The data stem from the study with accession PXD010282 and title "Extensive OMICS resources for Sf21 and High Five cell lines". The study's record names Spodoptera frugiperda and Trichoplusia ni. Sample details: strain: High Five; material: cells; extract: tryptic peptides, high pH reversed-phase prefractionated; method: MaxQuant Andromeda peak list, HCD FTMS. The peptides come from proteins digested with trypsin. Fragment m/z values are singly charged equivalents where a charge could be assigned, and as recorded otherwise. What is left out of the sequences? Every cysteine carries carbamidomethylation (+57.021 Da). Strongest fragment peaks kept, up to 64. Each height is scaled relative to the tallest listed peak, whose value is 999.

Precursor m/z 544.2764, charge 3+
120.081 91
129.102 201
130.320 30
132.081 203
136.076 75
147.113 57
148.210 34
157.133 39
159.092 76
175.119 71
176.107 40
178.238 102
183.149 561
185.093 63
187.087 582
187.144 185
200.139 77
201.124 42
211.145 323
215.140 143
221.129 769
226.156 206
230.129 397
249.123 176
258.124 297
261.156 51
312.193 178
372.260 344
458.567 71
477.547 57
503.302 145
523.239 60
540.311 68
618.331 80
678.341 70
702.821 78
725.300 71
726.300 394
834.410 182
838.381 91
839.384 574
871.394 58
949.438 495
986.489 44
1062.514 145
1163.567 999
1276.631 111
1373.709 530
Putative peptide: AWPLTLDTDDMPKK
Confidence: confident, 99%
Monoisotopic mass: 1629.8072 Da
Mass error: +0.1 ppm
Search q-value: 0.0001
Assignments:
120.081 91 unknown
129.102 201 y1-H2O
130.320 30 unknown
132.081 203 unknown
136.076 75 unknown
147.113 57 y1
148.210 34 unknown
157.133 39 unknown
159.092 76 W immonium
175.119 71 unknown
176.107 40 unknown
178.238 102 unknown
183.149 561 int(PL-CO)
185.093 63 unknown
187.087 582 unknown
187.144 185 int(LT-CO)
200.139 77 unknown
201.124 42 unknown
211.145 323 int(PL)
215.140 143 int(LT)
221.129 769 unknown
226.156 206 int(PK)
230.129 397 a2
249.123 176 unknown
258.124 297 b2
261.156 51 unknown
312.193 178 int(PLT)
372.260 344 y3
458.567 71 unknown
477.547 57 unknown
503.302 145 y4
523.239 60 y9-NH3++
540.311 68 unknown
618.331 80 y5
678.341 70 y12-H2O++
702.821 78 unknown
725.300 71 unknown
726.300 394 unknown
834.410 182 y7
838.381 91 unknown
839.384 574 unknown
871.394 58 unknown
949.438 495 y8
986.489 44 unknown
1062.514 145 y9
1163.567 999 y10
1276.631 111 y11
1373.709 530 y12